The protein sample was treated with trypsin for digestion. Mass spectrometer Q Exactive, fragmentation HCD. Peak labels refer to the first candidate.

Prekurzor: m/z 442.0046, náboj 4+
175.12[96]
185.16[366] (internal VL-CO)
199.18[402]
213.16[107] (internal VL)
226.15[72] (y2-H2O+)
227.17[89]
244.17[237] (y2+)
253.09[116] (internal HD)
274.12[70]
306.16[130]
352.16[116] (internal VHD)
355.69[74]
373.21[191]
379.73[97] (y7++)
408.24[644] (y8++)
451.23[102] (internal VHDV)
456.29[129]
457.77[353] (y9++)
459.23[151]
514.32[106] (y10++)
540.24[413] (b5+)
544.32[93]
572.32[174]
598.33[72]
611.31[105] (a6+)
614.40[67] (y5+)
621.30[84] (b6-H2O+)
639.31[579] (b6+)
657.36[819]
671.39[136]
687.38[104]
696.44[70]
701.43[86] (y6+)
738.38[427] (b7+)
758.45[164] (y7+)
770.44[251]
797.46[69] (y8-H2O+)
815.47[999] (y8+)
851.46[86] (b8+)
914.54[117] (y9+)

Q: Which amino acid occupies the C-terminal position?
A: K (lysine).

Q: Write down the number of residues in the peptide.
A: Number of residues: 17.

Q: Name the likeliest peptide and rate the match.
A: STVHDVVLVGGSTRIPK
Match confidence: high

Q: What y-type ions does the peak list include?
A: y2, y5, y6, y7, y8, y9 and y10.

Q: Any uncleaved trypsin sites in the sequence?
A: The count is 1, after R14.